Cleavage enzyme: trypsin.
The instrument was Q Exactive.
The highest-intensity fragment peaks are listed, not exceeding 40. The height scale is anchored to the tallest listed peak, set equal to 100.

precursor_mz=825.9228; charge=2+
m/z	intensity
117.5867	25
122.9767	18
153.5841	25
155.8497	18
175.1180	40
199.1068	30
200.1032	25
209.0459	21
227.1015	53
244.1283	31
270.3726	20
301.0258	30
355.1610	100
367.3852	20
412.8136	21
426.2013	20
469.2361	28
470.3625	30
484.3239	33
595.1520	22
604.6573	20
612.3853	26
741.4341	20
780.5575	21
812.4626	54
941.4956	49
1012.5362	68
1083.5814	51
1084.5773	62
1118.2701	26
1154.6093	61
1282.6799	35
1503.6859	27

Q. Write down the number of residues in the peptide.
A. It contains 16 residues.

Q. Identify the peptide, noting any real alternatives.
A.
* AAPEQAAAEAEQPVLR 99%

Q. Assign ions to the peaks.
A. y1 at 175.1180 | y4 at 484.3239 | y5 at 612.3853 | y6 at 741.4341 | y7 at 812.4626 | y8 at 941.4956 | y9 at 1012.5362 | y10 at 1083.5814 | y11 at 1154.6093 | y12 at 1282.6799 | internal PEQ at 355.1610 | internal APEQ at 426.2013 | y10 isotope at 1084.5773